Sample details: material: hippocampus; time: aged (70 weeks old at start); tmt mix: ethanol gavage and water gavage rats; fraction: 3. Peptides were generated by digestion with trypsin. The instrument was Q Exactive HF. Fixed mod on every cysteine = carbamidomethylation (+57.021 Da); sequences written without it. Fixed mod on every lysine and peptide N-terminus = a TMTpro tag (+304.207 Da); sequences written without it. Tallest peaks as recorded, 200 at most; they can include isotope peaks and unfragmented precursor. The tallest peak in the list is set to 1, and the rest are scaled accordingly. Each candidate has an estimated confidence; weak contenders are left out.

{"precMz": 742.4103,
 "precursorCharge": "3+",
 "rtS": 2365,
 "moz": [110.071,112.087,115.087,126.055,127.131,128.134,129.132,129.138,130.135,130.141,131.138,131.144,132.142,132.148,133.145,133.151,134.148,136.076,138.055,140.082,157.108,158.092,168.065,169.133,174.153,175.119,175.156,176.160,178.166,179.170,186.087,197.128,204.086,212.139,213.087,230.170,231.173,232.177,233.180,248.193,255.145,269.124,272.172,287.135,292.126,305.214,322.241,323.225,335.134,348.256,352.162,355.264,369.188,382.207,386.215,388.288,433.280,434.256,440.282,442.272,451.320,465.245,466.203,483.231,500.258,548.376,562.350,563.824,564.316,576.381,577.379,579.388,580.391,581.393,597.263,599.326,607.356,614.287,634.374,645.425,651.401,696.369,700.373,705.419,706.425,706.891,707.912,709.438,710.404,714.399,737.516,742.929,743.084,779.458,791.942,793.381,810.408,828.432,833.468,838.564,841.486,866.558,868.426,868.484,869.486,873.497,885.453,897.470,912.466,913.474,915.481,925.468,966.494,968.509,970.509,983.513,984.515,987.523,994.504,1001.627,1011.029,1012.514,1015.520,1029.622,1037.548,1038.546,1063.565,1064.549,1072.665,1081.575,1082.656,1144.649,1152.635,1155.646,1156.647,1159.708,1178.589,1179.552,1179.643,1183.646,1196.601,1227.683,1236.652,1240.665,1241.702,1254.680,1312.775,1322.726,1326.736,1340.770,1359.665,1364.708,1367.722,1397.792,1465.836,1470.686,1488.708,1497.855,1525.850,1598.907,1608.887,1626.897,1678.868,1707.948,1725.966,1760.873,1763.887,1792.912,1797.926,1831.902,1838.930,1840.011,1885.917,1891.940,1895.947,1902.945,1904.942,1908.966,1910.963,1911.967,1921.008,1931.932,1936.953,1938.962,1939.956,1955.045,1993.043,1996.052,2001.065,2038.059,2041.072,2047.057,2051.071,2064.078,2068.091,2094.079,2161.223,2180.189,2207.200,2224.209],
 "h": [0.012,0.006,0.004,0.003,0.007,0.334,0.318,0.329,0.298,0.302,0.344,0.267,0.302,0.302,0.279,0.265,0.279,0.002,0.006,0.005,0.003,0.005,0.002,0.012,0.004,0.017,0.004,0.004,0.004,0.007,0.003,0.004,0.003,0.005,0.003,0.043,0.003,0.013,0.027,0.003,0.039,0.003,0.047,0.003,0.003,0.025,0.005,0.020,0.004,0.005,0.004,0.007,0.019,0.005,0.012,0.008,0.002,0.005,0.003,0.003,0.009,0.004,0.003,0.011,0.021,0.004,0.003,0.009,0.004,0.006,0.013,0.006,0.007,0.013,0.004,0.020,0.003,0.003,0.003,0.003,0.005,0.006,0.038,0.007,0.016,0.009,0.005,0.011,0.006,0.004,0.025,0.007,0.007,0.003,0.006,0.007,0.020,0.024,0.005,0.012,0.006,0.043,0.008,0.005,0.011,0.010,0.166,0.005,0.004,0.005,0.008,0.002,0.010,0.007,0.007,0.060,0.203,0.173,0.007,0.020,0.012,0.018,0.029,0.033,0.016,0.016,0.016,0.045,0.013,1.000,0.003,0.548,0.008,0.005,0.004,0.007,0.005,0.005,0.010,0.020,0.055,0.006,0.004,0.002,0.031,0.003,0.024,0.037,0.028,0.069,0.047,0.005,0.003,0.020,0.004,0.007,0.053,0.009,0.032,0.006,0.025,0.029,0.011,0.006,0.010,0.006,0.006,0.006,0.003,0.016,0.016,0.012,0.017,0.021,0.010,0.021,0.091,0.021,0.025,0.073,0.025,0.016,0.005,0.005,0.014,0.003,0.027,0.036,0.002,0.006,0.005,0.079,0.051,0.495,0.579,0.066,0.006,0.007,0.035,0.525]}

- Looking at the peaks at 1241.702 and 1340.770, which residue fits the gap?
  The gap is 99.068, which matches valine (V), residue mass 99.068.

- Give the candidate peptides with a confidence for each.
  KEYDPVGQTVNNPR
Match confidence: 99%

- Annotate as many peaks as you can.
  112.09 is immonium R-NH3; 127.13 is tag reporter; 128.13 is tag reporter; 129.13 is tag reporter; 129.14 is tag reporter; 130.14 is tag reporter; 130.14 is tag reporter; 131.14 is tag reporter; 131.14 is tag reporter; 132.14 is tag reporter; 132.15 is tag reporter; 133.15 is tag reporter; 133.15 is tag reporter; 134.15 is tag reporter; 136.08 is immonium Y; 157.11 is y1-H2O; 158.09 is y1-NH3; 169.13 is int(PV-CO); 175.12 is y1; 186.09 is int(GQ); 197.13 is int(PV); 213.09 is int(DP); 255.15 is y2-NH3; 269.12 is int(GQT-H2O); 272.17 is y2; 287.14 is int(GQT); 305.21 is intact tag; 369.19 is y3-NH3; 382.21 is int(PVGQ); 386.22 is y3; 483.23 is y4-NH3; 500.26 is y4; 563.82 is b4-H2O²⁺; 564.32 is b4-NH3²⁺; 599.33 is y5; 700.37 is y6; 737.52 is b1; 828.43 is y7; 838.56 is a2; 866.56 is b2; 868.43 is y8-NH3; 885.45 is y8; 984.52 is y9; 1001.63 is a3; 1029.62 is b3; 1063.57 is y10-H2O; 1064.55 is y10-NH3; 1081.58 is y10; 1144.65 is b4; 1178.59 is y11-H2O; 1196.60 is y11; 1241.70 is b5; 1312.78 is a6; 1340.77 is b6; 1359.67 is y12; 1397.79 is b7; 1470.69 is y13-H2O; 1488.71 is y13; 1497.86 is a8; 1525.85 is b8; 1598.91 is a9; 1608.89 is b9-H2O; 1626.90 is b9; 1707.95 is b10-H2O; 1725.97 is b10; 1840.01 is b11

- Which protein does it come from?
  Exportin-2 (Cse1l, A0ABK0L107), residues 912 to 925.

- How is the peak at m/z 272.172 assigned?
  The peak at m/z 272.172 is the ion y2, which here means the last 2 residues (PR), charge 1+.

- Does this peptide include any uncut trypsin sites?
  Yes: after K1 (1 in all).